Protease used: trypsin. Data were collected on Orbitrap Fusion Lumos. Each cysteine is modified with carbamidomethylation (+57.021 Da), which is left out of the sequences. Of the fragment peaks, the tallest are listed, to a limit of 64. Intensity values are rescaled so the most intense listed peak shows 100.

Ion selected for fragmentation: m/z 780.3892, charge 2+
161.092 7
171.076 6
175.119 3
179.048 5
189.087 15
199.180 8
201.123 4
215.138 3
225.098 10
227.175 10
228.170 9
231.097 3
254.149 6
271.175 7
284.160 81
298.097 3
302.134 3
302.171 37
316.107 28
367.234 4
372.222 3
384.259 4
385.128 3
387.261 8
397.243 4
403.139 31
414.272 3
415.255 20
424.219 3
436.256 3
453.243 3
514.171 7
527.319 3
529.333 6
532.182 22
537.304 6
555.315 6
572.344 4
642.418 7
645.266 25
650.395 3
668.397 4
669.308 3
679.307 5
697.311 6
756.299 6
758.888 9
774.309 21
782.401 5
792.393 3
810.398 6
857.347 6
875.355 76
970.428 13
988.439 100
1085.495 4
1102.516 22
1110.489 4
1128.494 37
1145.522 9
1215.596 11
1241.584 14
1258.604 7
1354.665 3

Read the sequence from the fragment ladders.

The uncharged mass of the precursor at m/z 780.3892 (2+) is 1558.764 Da.

y series, read from the C-terminus, beginning at water plus a proton (19.018):
y1 179.048: +160.030 = C(+57.02)
y2 316.107: +137.059 = H
y3 403.139: +87.032 = S
y4 532.182: +129.043 = E
y5 645.266: +113.084 = L/I
y6 774.309: +129.043 = E
y7 875.355: +101.046 = T
y8 988.439: +113.084 = L/I
y9 1145.522: +157.083 = R(+0.98)
y10 1258.604: +113.082 = L/I
Mass difference, last y ion to MH+: 301.17 = residues not identified by this step

Stepping through the b ions from the N-terminus, beginning from a proton (1.007):
b2 189.087: +188.080 = a mass that would fit G + M, or S + T
b3 302.171: +113.084 = L/I
b4 415.255: +113.084 = L/I
b5 572.344: +157.089 = R(+0.98)

What the steps support is {188.080}LLR(+0.98)LTELESHC; they leave the rest open. L is written for L/I.

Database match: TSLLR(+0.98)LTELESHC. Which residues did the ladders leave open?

188.080 Da is TS, whose residues add up to 188.080.
Calculated mass 1558.766 Da; observed 1558.764 Da.

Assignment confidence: 90%
Peak labels:
161.092: a_2
171.076: b_2-H2O
179.048: y_1
189.087: b_2
199.180: LL-CO internal
201.123: SL internal
215.138: LT internal
225.098: SH internal
227.175: LL internal
231.097: TE internal
271.175: LR(+0.98) internal
284.160: b_3-H2O
298.097: y_2-H2O
302.171: b_3
316.107: y_2
372.222: R(+0.98)LT internal
384.259: LLR(+0.98) internal
385.128: y_3-H2O
387.261: a_4
397.243: b_4-H2O
403.139: y_3
415.255: b_4
514.171: y_4-H2O
532.182: y_4
555.315: b_5-NH3
572.344: b_5
645.266: y_5
668.397: b_6-NH3
756.299: y_6-H2O
774.309: y_6
857.347: y_7-H2O
875.355: y_7
970.428: y_8-H2O
988.439: y_8
1128.494: y_9-NH3
1145.522: y_9
1241.584: y_10-NH3
1258.604: y_10
1354.665: y_11-NH3